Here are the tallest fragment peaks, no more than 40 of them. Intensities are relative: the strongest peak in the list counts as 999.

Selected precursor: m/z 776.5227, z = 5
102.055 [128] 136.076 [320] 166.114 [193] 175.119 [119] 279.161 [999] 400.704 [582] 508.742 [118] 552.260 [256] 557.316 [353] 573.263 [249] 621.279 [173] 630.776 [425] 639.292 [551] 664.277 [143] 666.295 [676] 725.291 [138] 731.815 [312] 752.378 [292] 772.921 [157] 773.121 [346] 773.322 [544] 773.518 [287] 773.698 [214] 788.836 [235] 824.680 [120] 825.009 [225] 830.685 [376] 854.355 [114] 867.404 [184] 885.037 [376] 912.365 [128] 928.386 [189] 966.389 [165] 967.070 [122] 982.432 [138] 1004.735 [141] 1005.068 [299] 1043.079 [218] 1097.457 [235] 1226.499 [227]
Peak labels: imm E (102.055), imm Y (136.076), y_2++ (166.114), y_1 (175.119), y_4++ (279.161), y_7++ (400.704), y_9++ (508.742), b_4 (552.260), y_4 (557.316), y_10++ (573.263), b_5-H2O (621.279), y_11++ (630.776), b_5 (639.292), y_12++ (666.295), y_13++ (731.815), b_6 (752.378), precursor-H2O^5 (772.921), precursor-NH3^5 (773.121), precursor-NH3^5 isotope (773.322), precursor-NH3^5 2nd isotope (773.518), y_14++ (788.836), y_22+++ (830.685), y_15++ (854.355), b_7 (867.404), y_23+++ (885.037), y_25+++ (966.389), b_8 (982.432), y_26+++ (1004.735), y_26+++ isotope (1005.068), y_27+++ (1043.079), b_9 (1097.457), b_10 (1226.499)
Plausible peptides:
#1 RMTYSLDDDEYGDHTEKDMNMADETDGADPERR [99%]
Mods: none
Molecular formula: C155H236N46O65S3
Monoisotopic mass: 3877.5738 Da
Precursor mass error: +0.9 ppm
Intensity explained: 88%
Cleavages seen: 19 of 32
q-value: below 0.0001

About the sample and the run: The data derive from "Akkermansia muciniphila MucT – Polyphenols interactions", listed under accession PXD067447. The sample derives from Akkermansia muciniphila ATCC BAA-835. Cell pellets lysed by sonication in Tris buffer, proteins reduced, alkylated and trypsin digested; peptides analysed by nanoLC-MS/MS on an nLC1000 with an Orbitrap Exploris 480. Sample details: strain: MucT (ATCC BAA-835); material: cells; medium: basal medium; treatment: vehicle control; time: 12 h. Proteolytic enzyme: trypsin. The spectra come from Orbitrap Exploris 480, and fragmentation was by HCD.